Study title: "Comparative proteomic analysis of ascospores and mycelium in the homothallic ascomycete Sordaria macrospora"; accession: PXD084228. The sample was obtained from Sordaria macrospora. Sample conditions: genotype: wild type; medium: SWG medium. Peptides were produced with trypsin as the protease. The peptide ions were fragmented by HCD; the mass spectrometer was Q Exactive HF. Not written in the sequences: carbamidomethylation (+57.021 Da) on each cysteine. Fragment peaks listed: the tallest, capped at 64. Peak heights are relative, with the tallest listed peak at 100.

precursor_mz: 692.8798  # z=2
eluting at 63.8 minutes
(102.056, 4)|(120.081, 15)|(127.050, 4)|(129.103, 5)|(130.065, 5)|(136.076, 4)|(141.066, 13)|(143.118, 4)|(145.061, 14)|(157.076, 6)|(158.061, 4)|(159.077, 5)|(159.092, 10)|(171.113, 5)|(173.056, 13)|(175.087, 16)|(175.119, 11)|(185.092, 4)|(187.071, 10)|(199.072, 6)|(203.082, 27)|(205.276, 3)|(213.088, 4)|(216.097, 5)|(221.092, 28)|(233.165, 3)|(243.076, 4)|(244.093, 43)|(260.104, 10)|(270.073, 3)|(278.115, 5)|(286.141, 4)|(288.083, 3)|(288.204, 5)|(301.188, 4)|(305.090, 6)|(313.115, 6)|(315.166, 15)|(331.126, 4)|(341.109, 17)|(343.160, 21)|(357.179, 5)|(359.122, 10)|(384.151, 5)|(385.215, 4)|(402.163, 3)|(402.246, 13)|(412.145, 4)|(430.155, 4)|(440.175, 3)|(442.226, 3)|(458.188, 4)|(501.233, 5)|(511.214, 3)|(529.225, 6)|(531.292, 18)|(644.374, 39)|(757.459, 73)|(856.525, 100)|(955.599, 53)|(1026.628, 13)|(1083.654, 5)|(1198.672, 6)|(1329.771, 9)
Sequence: ADN(+0.98)GAVVLLENLR
ID confidence: 99%
PTMs: deamidation on N3 | Calculated mass: 1383.7358 Da | Precursor mass error: +6.7 ppm | Share of listed intensity explained: 69% | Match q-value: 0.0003 | Protein: Phosphoglycerate kinase (SMACR_03048, A0A8S8ZW14) | Organism: Sordaria macrospora | Neutral mass: 1383.745 Da
Peak annotations: 175.119 y1, 288.204 y2, 402.246 y3, 531.292 y4, 644.374 y5, 757.459 y6, 856.525 y7, 955.599 y8, 1026.628 y9, 1083.654 y10, 1198.672 y11, 187.071 b2, 359.122 b4, 430.155 b5, 529.225 b6, 385.215 y3-NH3, 341.109 b4-H2O, 412.145 b5-H2O, 511.214 b6-H2O, 159.077 a2, 331.126 a4, 402.163 a5, 501.233 a6, 143.118 AV-CO internal, 145.061 N(+0.98)G-CO internal, 171.113 AV internal, 173.056 N(+0.98)G internal, 216.097 EN-CO internal, 244.093 EN internal, 288.083 DN(+0.98)G internal, 343.160 N(+0.98)GAV internal, 357.179 LEN internal, 102.056 immonium E